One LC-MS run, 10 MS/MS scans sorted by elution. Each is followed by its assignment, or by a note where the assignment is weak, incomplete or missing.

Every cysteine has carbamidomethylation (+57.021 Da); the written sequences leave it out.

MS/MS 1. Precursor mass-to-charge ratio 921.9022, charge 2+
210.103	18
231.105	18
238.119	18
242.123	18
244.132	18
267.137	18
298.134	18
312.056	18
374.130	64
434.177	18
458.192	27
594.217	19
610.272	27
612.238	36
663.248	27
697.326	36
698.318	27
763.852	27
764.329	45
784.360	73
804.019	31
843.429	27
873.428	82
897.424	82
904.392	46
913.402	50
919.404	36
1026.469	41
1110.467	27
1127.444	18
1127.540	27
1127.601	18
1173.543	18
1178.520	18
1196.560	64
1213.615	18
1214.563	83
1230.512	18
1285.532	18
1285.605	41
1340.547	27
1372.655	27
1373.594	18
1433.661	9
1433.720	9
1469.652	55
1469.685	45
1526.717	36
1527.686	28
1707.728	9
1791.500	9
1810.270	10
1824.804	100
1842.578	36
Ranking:
* DSNGPSASTELSSSNFDK | almost certain, 99%
Modified residues: none | Error: -0.9 ppm
What each peak is: 610.272 = y5; 697.326 = y6; 784.360 = y7; 897.424 = y8; 1026.469 = y9; 1127.540 = y10; 1214.563 = y11; 1285.605 = y12; 1372.655 = y13; 1469.685 = y14; 1526.717 = y15; 763.852 = y15(2+); 374.130 = b4; 244.132 = y2-H2O; 1196.560 = y11-H2O; 612.238 = b7-NH3; 913.402 = precursor-NH3(2+)

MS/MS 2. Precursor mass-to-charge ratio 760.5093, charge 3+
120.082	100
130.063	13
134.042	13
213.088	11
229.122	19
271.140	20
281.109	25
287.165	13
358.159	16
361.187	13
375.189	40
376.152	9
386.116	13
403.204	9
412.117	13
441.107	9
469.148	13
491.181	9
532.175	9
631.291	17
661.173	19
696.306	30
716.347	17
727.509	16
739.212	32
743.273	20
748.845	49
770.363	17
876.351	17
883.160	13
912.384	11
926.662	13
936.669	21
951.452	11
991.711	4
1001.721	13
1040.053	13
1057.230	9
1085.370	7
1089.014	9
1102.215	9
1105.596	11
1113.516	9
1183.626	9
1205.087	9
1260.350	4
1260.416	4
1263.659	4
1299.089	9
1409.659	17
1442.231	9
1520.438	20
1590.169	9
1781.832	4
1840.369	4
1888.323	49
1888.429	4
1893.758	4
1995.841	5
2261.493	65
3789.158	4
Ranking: unassigned

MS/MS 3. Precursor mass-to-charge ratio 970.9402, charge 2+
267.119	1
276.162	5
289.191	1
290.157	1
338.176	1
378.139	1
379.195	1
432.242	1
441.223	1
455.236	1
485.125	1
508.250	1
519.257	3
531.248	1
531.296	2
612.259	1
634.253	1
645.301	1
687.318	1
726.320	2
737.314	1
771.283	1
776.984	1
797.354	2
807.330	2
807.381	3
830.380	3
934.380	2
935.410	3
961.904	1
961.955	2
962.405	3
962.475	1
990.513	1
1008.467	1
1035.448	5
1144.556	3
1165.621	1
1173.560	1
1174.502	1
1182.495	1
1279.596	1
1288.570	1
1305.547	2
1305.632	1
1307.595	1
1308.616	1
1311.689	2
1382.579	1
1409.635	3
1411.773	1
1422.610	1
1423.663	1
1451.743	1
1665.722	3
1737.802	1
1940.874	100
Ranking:
* (pyro)-QGLPEQNGVTHYDAGDTR | highly likely, 90%
Modified residues: cyclisation to pyroglutamate on the N-terminus | Error: -0.1 ppm
What each peak is: 276.162 = y2; 519.257 = y5; 797.354 = y7; 1035.448 = y9; 830.380 = y15(2+); 379.195 = b4; 508.250 = b5; 1144.556 = b11; 1307.595 = b12; 1422.610 = b13; 1665.722 = b16; 1174.502 = y11-NH3; 1288.570 = y12-NH3; 645.301 = b12-H2O(2+); 1940.874 = precursor

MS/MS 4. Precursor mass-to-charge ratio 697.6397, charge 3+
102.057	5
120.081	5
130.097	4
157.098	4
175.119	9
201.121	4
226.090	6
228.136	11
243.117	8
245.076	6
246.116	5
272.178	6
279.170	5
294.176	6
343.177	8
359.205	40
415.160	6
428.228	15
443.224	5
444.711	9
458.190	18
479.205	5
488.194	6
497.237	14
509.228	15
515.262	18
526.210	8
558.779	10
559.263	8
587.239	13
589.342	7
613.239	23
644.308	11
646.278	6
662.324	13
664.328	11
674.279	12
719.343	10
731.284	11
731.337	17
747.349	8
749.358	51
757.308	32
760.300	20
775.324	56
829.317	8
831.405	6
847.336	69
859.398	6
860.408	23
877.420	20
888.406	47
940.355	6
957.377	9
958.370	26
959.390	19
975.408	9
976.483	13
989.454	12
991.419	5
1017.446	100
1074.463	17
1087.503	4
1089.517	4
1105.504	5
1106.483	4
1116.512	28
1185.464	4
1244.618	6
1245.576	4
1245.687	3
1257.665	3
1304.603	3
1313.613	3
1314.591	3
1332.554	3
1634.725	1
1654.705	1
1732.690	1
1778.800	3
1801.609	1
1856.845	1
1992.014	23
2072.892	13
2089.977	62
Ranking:
* GREDESTIEVQSFSS(ph)PSR | almost certain, 98%
Modified residues: phosphorylation on S15 | Error: +0.9 ppm
What each peak is: 175.119 = y1; 359.205 = y3; 526.210 = y4; 613.239 = y5; 760.300 = y6; 847.336 = y7; 975.408 = y8; 488.194 = y8(2+); 1074.463 = y9; 343.177 = b3; 587.239 = b5; 674.279 = b6; 775.324 = b7; 888.406 = b8; 444.711 = b8(2+); 1017.446 = b9; 509.228 = b9(2+); 1116.512 = b10; 1732.690 = b15; 428.228 = y4-H3PO4; 515.262 = y5-H3PO4; 662.324 = y6-H3PO4; 749.358 = y7-H3PO4; 829.317 = y7-H2O; 415.160 = y7-H2O(2+); 877.420 = y8-H3PO4; 957.377 = y8-H2O; 958.370 = y8-NH3; 976.483 = y9-H3PO4; 757.308 = b7-H2O; 1313.613 = b12-H2O; 1314.591 = b12-NH3; 731.337 = b13-NH3(2+); 1634.725 = b15-H3PO4; 646.278 = a6; 860.408 = a8; 989.454 = a9; 228.136 = int VQ; 245.076 = int ED; 120.081 = imm F

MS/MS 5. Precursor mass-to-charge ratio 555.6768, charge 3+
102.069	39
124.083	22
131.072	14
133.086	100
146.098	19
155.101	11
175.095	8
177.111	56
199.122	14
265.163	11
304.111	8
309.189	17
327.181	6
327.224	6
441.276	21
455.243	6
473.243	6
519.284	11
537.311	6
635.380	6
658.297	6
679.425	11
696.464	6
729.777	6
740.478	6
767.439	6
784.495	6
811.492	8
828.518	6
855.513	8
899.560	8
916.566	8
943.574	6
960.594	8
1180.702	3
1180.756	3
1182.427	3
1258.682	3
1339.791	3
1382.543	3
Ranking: not identified

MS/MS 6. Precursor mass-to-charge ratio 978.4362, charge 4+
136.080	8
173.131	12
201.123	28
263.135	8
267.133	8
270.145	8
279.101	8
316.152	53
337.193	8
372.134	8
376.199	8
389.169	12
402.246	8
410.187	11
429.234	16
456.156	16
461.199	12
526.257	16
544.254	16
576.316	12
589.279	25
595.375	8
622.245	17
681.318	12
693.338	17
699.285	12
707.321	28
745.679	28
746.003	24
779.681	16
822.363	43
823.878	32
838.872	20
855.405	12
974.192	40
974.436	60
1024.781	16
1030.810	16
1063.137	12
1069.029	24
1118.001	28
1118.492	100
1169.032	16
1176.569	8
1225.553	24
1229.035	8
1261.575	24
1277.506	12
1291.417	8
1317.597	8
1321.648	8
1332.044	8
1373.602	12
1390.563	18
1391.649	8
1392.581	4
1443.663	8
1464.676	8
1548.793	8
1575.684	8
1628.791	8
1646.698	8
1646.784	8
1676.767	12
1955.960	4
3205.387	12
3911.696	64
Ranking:
* SLDLDYDPDNEIANTPYQEAPSAPETNQEPGS(ph)PKK | highly likely, 85%
Modified residues: phosphorylation on S32 | Error: +1.3 ppm
What each peak is: 693.338 = y6; 823.878 = y15(2+); 1118.001 = y20(2+); 745.679 = y20(3+); 1225.553 = y22(2+); 1317.597 = y24(2+); 201.123 = b2; 316.152 = b3; 429.234 = b4; 544.254 = b5; 707.321 = b6; 822.363 = b7; 1277.506 = b11; 1575.684 = b14; 1373.602 = y12-H2O; 1548.793 = y15-H3PO4; 1069.029 = y20-H3PO4(2+); 1176.569 = y22-H3PO4(2+); 526.257 = b5-H2O; 173.131 = a2; 974.192 = precursor-NH3(4+); 974.436 = precursor-NH3(4+) 13C

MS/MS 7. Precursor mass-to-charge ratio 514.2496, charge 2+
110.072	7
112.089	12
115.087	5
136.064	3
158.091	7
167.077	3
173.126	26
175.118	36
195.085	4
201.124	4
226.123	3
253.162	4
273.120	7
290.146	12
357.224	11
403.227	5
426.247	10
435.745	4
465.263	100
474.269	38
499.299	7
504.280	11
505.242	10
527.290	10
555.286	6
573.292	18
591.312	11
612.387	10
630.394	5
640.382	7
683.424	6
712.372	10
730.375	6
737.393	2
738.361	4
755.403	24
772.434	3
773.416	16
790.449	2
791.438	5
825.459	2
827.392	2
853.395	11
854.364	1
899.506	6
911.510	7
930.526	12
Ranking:
* SLRS(ph)TIDR | highly likely, 90%
Modified residues: phosphorylation on S4 | Error: -1.2 ppm
What each peak is: 175.118 = y1; 290.146 = y2; 403.227 = y3; 504.280 = y4; 827.392 = y6; 201.124 = b2; 357.224 = b3; 738.361 = b6; 853.395 = b7; 158.091 = y1-NH3; 273.120 = y2-NH3; 573.292 = y5-H3PO4; 426.247 = b4-H3PO4; 527.290 = b5-H3PO4; 640.382 = b6-H3PO4; 755.403 = b7-H3PO4; 173.126 = a2; 465.263 = precursor-H3PO4(2+); 505.242 = precursor-H2O(2+); 112.089 = imm R-NH3

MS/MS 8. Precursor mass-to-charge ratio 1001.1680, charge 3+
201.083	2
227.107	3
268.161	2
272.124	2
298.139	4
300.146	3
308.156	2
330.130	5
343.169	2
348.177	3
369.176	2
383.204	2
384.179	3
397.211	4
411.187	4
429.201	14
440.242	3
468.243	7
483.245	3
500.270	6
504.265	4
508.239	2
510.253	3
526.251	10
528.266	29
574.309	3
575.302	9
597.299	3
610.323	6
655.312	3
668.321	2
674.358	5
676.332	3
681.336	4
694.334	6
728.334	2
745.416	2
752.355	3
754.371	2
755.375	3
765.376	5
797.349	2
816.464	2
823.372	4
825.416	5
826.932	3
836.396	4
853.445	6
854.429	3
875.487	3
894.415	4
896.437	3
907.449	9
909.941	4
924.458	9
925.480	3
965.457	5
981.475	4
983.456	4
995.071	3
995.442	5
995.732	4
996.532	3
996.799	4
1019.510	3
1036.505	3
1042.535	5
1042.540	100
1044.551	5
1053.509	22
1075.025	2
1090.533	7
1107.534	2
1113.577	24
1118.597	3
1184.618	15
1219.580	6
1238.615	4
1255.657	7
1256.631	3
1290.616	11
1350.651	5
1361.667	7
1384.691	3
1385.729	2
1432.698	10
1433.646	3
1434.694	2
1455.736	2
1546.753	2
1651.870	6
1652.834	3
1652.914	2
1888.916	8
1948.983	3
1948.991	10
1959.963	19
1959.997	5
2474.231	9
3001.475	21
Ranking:
* EAEVVPEVAEPEAPVAEAAAPEAAVAEEVK | almost certain, 98%
Modified residues: none | Error: +0.2 ppm
What each peak is: 504.265 = y4; 575.302 = y5; 745.416 = y7; 1042.540 = y10; 1113.577 = y11; 1184.618 = y12; 1255.657 = y13; 1384.691 = y14; 1455.736 = y15; 1651.870 = y17; 1948.983 = y20; 1075.025 = y22(2+); 2474.231 = y25; 330.130 = b3; 429.201 = b4; 528.266 = b5; 754.371 = b7; 853.445 = b8; 924.458 = b9; 1053.509 = b10; 1350.651 = b13; 1546.753 = b15; 1888.916 = b19; 1959.963 = b20; 1238.615 = y13-NH3; 411.187 = b4-H2O; 510.253 = b5-H2O; 500.270 = a5; 3001.475 = precursor; 272.124 = int AEA; 298.139 = int AEP; 369.176 = int AAPE; 397.211 = int PEVA; 468.243 = int PVAEA; 526.251 = int PEVAE

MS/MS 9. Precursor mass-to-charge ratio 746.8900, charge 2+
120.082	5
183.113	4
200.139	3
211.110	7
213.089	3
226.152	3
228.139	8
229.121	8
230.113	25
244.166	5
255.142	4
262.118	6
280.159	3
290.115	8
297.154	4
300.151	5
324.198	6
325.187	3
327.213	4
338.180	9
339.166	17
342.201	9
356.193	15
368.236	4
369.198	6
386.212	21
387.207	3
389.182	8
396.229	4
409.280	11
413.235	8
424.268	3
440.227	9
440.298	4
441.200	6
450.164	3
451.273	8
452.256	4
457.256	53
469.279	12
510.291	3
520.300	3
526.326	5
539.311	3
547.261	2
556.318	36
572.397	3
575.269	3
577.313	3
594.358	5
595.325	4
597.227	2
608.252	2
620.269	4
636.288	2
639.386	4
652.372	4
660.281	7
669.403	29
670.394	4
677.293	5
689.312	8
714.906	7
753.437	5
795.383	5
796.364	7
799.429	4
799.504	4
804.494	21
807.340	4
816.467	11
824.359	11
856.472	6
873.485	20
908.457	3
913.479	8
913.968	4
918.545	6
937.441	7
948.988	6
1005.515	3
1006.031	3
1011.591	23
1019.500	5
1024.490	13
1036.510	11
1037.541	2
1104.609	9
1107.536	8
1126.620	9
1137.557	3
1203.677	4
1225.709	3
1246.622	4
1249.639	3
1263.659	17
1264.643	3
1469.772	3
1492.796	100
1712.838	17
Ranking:
* SVGGRVIAPSCSFR | less likely, 30%
What each peak is: 824.359 = y7; 937.441 = y8; 1036.510 = y9; 1249.639 = y11; 457.256 = b5; 556.318 = b6; 669.403 = b7; 807.340 = y7-NH3; 1019.500 = y9-NH3; 440.227 = b5-NH3; 652.372 = b7-NH3; 440.298 = int RVIA; 120.082 = imm F

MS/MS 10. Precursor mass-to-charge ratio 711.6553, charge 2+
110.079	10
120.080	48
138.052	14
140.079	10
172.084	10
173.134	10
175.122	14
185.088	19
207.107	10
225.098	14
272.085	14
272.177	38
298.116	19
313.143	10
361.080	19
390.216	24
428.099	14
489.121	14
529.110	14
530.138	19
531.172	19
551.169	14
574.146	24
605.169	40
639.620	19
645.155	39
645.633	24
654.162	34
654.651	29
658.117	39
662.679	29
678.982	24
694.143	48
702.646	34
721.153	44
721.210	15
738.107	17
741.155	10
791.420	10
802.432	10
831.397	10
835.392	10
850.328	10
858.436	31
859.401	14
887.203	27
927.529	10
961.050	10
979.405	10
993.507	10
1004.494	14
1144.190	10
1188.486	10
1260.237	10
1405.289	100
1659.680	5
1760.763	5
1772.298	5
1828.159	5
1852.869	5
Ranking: none found

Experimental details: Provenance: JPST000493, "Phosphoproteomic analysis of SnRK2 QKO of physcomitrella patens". Sample details: organism: Physcomitrella patens. Digestion protease: trypsin. For these measurements the instrument was TripleTOF 5600.